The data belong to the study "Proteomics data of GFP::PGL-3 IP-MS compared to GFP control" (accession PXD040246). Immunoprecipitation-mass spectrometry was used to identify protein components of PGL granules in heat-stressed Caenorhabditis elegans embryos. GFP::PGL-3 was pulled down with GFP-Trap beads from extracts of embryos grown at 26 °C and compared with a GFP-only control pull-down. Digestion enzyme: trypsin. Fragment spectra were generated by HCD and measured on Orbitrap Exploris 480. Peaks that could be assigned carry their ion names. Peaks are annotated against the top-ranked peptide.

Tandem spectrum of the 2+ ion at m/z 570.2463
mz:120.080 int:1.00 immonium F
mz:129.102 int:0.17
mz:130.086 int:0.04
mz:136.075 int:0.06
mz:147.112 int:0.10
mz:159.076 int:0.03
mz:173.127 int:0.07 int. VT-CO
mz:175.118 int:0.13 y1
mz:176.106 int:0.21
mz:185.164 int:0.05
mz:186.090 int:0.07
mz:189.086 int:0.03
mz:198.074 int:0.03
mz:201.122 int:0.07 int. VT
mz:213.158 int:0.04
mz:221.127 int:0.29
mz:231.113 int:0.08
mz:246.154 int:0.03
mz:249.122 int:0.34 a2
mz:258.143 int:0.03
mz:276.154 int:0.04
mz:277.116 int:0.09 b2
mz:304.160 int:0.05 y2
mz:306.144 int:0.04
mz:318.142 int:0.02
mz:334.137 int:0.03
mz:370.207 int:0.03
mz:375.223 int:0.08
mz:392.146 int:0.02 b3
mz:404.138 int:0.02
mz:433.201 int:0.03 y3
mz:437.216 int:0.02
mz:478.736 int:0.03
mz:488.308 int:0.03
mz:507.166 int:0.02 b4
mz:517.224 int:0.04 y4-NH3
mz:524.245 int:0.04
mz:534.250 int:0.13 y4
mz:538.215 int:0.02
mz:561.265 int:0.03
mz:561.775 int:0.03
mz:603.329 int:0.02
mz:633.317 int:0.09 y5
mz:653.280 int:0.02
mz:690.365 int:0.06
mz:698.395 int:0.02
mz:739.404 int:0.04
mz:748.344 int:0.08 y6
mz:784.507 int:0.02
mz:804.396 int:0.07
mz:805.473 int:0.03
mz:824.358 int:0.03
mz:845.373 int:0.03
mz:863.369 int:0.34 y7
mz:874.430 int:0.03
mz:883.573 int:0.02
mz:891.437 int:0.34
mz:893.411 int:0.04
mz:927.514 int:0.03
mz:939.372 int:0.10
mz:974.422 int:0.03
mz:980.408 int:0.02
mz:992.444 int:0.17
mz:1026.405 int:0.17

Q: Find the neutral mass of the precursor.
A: 1138.478 Da, obtained as 2 × (m/z − 1.00728).

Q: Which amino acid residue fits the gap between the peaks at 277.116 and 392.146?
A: The match is aspartate (D): gap 115.030, residue mass 115.027.

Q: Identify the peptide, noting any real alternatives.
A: FEDDVTEER [secure]

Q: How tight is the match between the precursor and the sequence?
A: The calculated m/z equals 570.2462; accordingly, the error equals +0.2 ppm.

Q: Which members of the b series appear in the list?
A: b2, b3 and b4.

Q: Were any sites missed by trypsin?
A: No missed sites.